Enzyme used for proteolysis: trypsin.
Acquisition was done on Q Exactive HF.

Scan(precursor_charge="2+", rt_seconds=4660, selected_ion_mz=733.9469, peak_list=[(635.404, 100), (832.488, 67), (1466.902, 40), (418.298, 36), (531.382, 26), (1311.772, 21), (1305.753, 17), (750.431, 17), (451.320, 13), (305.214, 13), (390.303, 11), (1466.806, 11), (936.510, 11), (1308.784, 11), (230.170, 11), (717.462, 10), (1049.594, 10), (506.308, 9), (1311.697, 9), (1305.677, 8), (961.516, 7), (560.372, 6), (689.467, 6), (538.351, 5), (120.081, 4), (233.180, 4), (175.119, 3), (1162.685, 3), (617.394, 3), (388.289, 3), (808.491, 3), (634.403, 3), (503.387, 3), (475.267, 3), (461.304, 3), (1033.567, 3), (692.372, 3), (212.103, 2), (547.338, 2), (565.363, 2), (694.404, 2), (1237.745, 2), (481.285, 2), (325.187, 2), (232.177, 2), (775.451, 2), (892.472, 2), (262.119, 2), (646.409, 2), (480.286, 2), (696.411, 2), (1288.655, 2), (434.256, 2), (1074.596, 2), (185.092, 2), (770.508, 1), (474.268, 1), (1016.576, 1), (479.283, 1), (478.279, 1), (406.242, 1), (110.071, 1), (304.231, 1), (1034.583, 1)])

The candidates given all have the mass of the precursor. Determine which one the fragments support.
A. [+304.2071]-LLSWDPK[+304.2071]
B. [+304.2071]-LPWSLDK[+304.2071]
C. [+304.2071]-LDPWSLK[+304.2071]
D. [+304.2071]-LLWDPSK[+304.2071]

Select D ([+304.2071]-LLWDPSK[+304.2071]).

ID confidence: firm, 99%
Marked peaks: 185.09 [int. PS], 305.21 [whole tag], 390.30 [a1], 418.30 [b1], 451.32 [y1], 503.39 [a2], 531.38 [b2], 538.35 [y2], 617.39 [y3-H2O], 635.40 [y3], 689.47 [a3], 717.46 [b3], 750.43 [y4], 832.49 [b4], 936.51 [y5], 1016.58 [b6], 1049.59 [y6]